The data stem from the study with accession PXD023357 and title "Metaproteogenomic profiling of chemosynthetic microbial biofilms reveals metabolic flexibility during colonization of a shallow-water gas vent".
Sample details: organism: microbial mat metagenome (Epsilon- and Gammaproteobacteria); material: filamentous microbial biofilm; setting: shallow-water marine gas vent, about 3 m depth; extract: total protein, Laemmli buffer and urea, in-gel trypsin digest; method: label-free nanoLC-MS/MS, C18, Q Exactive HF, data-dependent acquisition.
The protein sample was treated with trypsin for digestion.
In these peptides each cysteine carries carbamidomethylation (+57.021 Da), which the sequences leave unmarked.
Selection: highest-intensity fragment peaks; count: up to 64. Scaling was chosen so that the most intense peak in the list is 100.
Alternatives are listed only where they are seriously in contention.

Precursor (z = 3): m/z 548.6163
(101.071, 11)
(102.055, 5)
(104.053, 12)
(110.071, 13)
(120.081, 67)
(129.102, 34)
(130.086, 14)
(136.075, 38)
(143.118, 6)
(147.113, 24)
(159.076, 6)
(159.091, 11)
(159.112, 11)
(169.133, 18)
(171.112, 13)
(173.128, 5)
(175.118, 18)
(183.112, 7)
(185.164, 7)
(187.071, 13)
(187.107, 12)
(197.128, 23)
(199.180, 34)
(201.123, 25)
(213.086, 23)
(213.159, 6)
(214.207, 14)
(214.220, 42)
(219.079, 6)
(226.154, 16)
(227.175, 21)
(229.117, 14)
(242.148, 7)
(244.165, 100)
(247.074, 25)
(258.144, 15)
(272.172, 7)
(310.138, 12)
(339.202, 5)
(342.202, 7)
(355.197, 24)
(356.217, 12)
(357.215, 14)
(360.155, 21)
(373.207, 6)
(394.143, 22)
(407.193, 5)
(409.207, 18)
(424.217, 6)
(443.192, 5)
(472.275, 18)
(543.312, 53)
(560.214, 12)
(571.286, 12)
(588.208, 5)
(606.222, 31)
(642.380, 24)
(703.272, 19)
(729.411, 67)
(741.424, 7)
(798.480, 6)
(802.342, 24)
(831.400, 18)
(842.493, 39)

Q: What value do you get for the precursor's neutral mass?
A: 1642.827 Da, calculated as (m/z − 1.00728) × 3.

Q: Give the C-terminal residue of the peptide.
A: Lysine, K.

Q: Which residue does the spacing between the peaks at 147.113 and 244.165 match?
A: The gap comes to 97.052. The residue that fits is proline (P), residue mass 97.053.

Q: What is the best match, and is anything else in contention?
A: MDFPDPVISVAVEPK
Confidence in the match: confident
Other candidates: n/a

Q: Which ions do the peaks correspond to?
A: y1 = 147.113, y2 = 244.165, y3 = 373.207, y3++ = 187.107, y4 = 472.275, y5 = 543.312, y6 = 642.380, y7 = 729.411, y8 = 842.493, b2 = 247.074, b3 = 394.143, b5 = 606.222, b6 = 703.272, b7 = 802.342, y1-H2O = 129.102, y1-NH3 = 130.086, y2-H2O = 226.154, y3-H2O = 355.197, b5-H2O = 588.208, a2 = 219.079, VA-CO internal = 143.118, PV-CO internal = 169.133, VA internal = 171.112, IS-CO internal = 173.128, IS-H2O internal = 183.112, VI-CO internal = 185.164, PV internal = 197.128, IS internal = 201.123, PD internal = 213.086, VI internal = 213.159, VE internal = 229.117, SVA internal = 258.144, PDP internal = 310.138, SVAV internal = 357.215, DFP internal = 360.155, PDPV internal = 409.207, imm(E) = 102.055, imm(M) = 104.053, imm(F) = 120.081